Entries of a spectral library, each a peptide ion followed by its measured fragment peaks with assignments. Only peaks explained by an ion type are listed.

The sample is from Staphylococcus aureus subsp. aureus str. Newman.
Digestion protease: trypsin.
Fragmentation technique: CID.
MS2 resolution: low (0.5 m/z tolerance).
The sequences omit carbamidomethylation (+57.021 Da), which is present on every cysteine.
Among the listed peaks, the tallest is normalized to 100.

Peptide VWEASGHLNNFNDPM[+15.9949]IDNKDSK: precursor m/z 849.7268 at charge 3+
286.2 7 b2
349.1 4 y3
532.3 59 y9 2+
591.3 18 y5
706.4 10 y6
720.6 7 y12 2+
743.1 8 b13 2+
767.4 5 b7
816.9 29 y21 3+
819.6 15 y7
891.0 6 y15 2+
959.8 18 y16 2+
988.3 16 y17 2+
994.7 6 b9
1031.5 16 y18 2+
1063.6 32 y9
1064.7 12 y9 M+1
1067.0 30 y19 2+
1099.9 15 b19 2+
1108.7 8 b10
1131.9 74 y20 2+
1157.9 100 b20 2+
1224.7 7 y21 2+
1255.8 5 b11
1484.7 29 b13
1485.8 20 b13 M+1
Confidence in the match: 0.99

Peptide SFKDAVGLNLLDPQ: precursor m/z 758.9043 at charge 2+
244.1 28 y2
359.1 13 y3
478.3 3 b4
549.3 6 b5
585.4 4 y5
648.3 29 b6
699.3 22 y6
812.5 4 y7
818.5 33 b8
869.5 22 y8
932.5 9 b9
968.6 7 y9
1045.6 10 b10
1141.6 2 b11-NH3
1154.6 4 y11
1158.7 34 b11
1273.7 100 b12
1274.6 7 b12 M+1
Confidence in the match: 0.99

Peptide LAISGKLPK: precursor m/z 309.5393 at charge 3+
157.1 13 a2
185.1 13 b2
227.2 3 y2-NH3
244.2 1 y2
315.3 3 y6 2+
357.3 3 y3
371.8 91 y7 2+
407.3 100 y8 2+
542.4 2 y5
629.4 6 y6
Confidence in the match: 0.99

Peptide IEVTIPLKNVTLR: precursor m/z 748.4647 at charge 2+
243.2 4 b2
342.2 2 b3
425.2 10 b4-H2O
426.3 2 b4-H2O M+1
443.2 5 b4
471.0 8 y8 2+
527.4 3 y9 2+
538.3 6 b5-H2O
539.3 1 b5-H2O M+1
556.4 2 b5
578.1 5 y10 2+
602.3 4 y5
603.4 1 y5 M+1
627.6 21 y11 2+
692.2 5 y12 2+
730.4 4 y6
739.6 8 p-H2O 2+
940.7 100 y8
941.6 44 y8 M+1
1053.8 5 y9
1054.9 2 y9 M+1
1154.9 5 y10
1155.8 3 y10 M+1
1253.9 2 y11
1254.9 2 y11 M+1
Confidence in the match: 0.99

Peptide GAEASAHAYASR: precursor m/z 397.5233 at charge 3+
129.0 16 b2
175.2 8 y1
258.1 3 b3
329.0 5 b4
354.9 14 y10 3+
378.5 20 y11 3+
379.3 9 y7-H2O 2+
388.1 12 y7 2+ or a5
391.5 32 p-H2O 3+
431.7 18 y8 2+
467.3 50 y9 2+
496.3 3 y4
509.0 9 b11 2+
522.8 23 y10-H2O 2+
531.8 100 y10 2+
Confidence in the match: 0.99

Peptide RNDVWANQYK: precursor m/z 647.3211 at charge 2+
243.1 4 a2
271.3 6 b2
292.2 6 y2-H2O
310.1 25 y2
368.2 4 b3-H2O
386.2 67 b3
387.3 8 b3 M+1
421.2 19 y3-NH3
422.3 4 y3-NH3 M+1
485.3 45 b4
486.3 10 b4 M+1
493.0 24 b8 2+
552.2 28 y4
553.2 4 y4 M+1
623.3 27 y5
671.4 62 b5
672.4 16 b5 M+1
742.4 64 b6
743.4 14 b6 M+1
809.5 28 y6
810.5 8 y6 M+1
856.5 46 b7
857.5 14 b7 M+1
908.6 46 y7
909.7 21 y7 M+1
967.6 10 b8-NH3
968.5 4 b8-NH3 M+1
984.5 100 b8
985.6 41 b8 M+1
1130.6 6 b9-NH3
1147.7 51 b9
1148.7 25 b9 M+1
Confidence in the match: 0.99